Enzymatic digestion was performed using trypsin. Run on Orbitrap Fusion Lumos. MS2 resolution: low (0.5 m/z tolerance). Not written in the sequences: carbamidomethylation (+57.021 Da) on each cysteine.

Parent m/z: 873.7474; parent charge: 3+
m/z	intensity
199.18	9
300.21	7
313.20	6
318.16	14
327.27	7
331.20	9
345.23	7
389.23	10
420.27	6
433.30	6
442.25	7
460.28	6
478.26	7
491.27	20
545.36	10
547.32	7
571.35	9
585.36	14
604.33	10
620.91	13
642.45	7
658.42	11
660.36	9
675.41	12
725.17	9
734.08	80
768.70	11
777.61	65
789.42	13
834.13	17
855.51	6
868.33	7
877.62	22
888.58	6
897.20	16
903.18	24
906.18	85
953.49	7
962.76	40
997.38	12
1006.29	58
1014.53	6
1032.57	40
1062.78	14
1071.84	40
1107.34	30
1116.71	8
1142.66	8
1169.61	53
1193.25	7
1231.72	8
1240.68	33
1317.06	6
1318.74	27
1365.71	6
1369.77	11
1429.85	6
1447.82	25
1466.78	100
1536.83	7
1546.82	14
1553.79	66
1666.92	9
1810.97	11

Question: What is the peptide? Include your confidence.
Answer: FSTAAMSLGSISPEAHENNAIAMNR (firm, 99%)

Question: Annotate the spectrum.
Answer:
318.16  b3-18
389.23  b4-18
420.27  y3
460.28  b5-18
478.26  b5
491.27  y4
585.36  y10(2+) or y16(3+)
604.33  y5
620.91  y11(2+)
658.42  y6-17
675.41  y6
734.08  y13(2+)
777.61  y14(2+)
789.42  y7
834.13  y15(2+)
877.62  y16(2+)
897.20  y17-18(2+)
906.18  y17(2+)
953.49  b10
962.76  y18(2+)
1006.29  y19(2+)
1014.53  y9-18
1032.57  y9
1062.78  y20-18(2+)
1071.84  y20(2+)
1107.34  y21(2+)
1142.66  y22(2+)
1169.61  y10
1193.25  y23(2+)
1240.68  y11
1369.77  y12
1466.78  y13
1536.83  y14-17
1553.79  y14
1666.92  y15
1810.97  y17

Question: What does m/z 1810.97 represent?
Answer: The identity of the m/z 1810.97 peak is y17: the last 17 residues (GSISPEAHENNAIAMNR), charge 1+.

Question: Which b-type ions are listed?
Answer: b5 and b10.

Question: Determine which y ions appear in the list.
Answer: y3, y4, y5, y6, y7, y9, y10, y11, y12, y13, y14, y15, y16, y17, y18, y19, y20, y21, y22 and y23.